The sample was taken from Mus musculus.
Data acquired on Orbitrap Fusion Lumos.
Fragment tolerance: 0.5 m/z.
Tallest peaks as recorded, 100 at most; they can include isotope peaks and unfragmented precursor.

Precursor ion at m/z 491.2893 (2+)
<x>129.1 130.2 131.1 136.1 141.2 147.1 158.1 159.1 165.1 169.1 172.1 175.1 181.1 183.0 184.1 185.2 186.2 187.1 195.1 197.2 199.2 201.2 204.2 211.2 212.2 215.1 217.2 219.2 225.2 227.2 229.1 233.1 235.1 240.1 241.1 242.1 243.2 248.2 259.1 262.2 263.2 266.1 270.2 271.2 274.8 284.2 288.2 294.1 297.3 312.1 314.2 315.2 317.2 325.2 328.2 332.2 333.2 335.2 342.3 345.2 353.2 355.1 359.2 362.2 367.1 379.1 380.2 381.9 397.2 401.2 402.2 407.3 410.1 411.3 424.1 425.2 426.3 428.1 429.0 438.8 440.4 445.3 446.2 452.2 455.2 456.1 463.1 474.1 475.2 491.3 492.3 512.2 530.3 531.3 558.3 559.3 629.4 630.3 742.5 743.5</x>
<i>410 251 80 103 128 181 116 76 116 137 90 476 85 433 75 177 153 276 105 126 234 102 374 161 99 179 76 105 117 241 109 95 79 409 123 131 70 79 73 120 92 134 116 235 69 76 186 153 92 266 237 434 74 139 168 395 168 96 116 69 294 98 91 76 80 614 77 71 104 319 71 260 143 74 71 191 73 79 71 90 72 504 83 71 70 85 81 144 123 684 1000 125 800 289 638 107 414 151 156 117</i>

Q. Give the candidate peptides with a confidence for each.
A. (-17.03)-QQLVELLR
Confidence: secure

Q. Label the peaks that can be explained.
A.
y1: 175.1
y2: 288.2
y3: 401.2
y4: 530.3
y5: 629.4
y5++: 315.2
y6: 742.5
b2: 240.1
b3: 353.2
b4: 452.2
y1-NH3: 158.1
y2-H2O: 270.2
b3-H2O: 335.2
a3: 325.2
y3 iso1: 402.2
y4 iso1: 531.3
y5 iso1: 630.3

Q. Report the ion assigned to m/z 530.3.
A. The peak at m/z 530.3 is the ion y4, which here means the last 4 residues (ELLR), charge 1+.

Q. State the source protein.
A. Myocardin-related transcription factor A (Mrtfa, Q8K4J6), residues 582 to 589.

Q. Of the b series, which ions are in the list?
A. b2, b3 and b4.

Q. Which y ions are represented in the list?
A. y1, y2, y3, y4, y5 and y6.